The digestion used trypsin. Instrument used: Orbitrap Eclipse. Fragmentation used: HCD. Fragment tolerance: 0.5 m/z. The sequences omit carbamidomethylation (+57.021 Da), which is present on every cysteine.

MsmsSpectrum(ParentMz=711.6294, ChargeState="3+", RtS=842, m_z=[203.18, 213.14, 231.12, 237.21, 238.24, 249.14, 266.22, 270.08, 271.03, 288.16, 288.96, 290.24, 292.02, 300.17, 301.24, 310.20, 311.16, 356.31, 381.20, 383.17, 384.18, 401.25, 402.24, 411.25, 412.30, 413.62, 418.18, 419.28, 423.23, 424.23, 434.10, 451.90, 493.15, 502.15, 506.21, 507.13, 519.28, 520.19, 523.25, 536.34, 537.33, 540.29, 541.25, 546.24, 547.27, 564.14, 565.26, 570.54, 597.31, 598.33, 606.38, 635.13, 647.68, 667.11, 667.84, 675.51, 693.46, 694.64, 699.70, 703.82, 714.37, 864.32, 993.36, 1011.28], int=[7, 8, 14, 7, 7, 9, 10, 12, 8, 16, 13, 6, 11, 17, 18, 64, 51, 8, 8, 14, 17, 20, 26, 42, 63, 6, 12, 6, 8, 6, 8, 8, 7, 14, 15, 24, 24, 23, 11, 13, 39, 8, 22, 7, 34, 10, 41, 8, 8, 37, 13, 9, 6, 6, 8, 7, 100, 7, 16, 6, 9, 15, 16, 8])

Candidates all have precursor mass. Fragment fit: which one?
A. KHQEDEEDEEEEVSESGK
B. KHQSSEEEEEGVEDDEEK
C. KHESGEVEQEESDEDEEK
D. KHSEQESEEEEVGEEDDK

A fits best. Matched fragment ions of the b and y series: 12 for A, 5 for B, 6 for C and 4 for D.

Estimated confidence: very high
Annotated peaks: 402.24 y4-H2O, 507.13 y5, 384.18 b6^2, 993.36 y9 or b8-H2O, 699.70 b11^2, 864.32 y8, 506.21 b4-NH3 or b8^2, 606.38 y6, 523.25 b4, 266.22 b2, 635.13 b10^2, 249.14 b2-NH3, 1011.28 b8, 238.24 a2